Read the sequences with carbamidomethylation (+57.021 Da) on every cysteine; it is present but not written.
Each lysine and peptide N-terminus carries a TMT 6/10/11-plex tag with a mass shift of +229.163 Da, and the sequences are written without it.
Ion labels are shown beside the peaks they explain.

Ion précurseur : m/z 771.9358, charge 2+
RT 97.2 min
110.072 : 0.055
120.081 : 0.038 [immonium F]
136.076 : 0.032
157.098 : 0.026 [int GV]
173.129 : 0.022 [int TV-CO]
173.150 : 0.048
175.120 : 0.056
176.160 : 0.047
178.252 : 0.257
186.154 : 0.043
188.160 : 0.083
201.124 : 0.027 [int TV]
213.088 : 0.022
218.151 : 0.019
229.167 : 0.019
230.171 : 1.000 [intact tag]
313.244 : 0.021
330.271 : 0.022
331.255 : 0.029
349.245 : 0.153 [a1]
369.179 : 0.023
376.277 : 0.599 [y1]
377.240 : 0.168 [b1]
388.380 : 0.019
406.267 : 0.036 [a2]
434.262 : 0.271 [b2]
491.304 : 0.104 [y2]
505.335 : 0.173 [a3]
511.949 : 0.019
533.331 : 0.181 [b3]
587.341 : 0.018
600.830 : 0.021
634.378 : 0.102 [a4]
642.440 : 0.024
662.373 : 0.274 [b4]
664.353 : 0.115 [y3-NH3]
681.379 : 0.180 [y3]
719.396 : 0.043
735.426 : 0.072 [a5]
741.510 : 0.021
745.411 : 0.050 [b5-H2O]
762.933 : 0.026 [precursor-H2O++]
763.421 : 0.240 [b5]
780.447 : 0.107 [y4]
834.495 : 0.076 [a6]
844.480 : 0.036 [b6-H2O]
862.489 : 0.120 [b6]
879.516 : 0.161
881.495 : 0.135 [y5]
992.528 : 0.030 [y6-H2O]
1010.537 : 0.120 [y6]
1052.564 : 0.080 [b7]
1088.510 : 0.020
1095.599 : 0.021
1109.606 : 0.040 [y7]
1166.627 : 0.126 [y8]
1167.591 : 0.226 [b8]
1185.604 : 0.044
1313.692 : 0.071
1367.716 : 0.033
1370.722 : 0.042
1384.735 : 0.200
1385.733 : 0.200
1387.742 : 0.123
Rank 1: FGVETVW(+3.99)DK
Match confidence: high
Elemental formula: C66[13C]8H113N13[15N]2O20
Calculated mass: 1541.8495 Da
Mass error: +4.9 ppm
Intensity explained: 73%
Backbone bonds with an ion: 8 of 8
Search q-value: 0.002
Source protein: 3-isopropylmalate dehydratase large subunit (leuC, Q24XT4)
Residues: 49-57
Observed mass: 1541.857 Da

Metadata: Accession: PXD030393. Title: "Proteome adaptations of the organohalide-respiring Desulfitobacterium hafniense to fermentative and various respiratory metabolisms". Sample source (organism): Desulfitobacterium hafniense DCB-2. Conditions of this sample: strain: DCB-2; material: cells; extract: OFF-Gel peptide fraction; fraction: 02. Digestion of the proteins employed trypsin. The instrument in this experiment was Orbitrap Fusion Lumos; ions were fragmented by HCD.